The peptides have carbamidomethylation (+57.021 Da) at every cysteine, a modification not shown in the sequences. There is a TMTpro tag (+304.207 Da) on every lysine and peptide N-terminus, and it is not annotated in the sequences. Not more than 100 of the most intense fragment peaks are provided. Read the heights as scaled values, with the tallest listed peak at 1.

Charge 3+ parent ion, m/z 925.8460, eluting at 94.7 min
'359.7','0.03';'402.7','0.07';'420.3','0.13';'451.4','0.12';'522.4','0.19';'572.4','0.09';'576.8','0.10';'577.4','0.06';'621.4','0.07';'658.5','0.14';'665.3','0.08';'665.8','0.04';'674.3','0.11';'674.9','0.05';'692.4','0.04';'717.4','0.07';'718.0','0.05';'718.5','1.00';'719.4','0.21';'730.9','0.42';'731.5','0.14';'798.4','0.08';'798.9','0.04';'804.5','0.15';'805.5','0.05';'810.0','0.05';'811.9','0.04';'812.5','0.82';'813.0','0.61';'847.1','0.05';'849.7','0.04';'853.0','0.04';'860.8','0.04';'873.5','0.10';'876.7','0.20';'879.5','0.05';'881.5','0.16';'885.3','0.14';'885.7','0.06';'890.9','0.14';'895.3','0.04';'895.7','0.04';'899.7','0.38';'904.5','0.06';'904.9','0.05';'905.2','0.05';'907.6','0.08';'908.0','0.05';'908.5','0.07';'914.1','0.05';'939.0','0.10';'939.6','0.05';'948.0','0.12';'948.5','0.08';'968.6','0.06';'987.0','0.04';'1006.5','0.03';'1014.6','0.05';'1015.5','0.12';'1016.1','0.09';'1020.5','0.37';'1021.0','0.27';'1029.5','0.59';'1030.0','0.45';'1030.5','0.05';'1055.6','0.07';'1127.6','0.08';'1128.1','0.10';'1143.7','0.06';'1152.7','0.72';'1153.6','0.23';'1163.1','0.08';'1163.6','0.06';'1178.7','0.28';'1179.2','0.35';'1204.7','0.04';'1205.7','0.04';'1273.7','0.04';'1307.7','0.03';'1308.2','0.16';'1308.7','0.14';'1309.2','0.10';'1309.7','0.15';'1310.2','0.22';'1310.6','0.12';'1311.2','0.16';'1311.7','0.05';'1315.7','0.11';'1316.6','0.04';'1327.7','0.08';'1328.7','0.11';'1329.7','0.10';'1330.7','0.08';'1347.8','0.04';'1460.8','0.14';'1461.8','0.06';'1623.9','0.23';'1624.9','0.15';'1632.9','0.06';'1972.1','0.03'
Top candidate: DIRDPLEGFLYPSSYPVAK (prob. 99%)
Modified residues: only the fixed ones
Chemical formula: C117[13C]14H201N25[15N]4O36
Mass error: +0.8 ppm
Share of listed intensity explained: 55%
Bond coverage: 14 of 18
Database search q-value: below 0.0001
Taxon: Streptomyces formicae
Measured neutral mass: 2774.516 Da
Peak identities:
402.7 b4++
420.3 b1
451.4 y1
522.4 y2
572.4 b7++
576.8 y8++
621.4 y3
658.5 y9++
674.3 b9++
718.5 y4
719.4 y4 isotope
730.9 b10++
804.5 b4
805.5 b4 isotope
812.5 b11++
873.5 a5
881.5 y5
904.5 b13++
939.0 b14-H2O++
948.0 b14++
968.6 y6
1014.6 b6
1020.5 b15-H2O++
1029.5 b15++
1055.6 y7
1127.6 b17++
1143.7 b7
1152.7 y8
1153.6 y8 isotope
1163.1 b18++
1178.7 y18++
1315.7 y9
1316.6 y9 isotope
1347.8 b9
1460.8 b10
1461.8 b10 isotope
1623.9 b11
1624.9 b11 isotope
1632.9 y12
1972.1 y15

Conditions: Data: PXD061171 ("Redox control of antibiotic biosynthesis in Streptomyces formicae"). Derived from Streptomyces formicae. Sample details: material: whole-cell biomass; medium: SFM agar; time: 5 days growth. Digestion enzyme: trypsin. Fragmentation: CID; instrument: Orbitrap Eclipse. Low-resolution MS/MS; allow 0.5 m/z on fragment masses.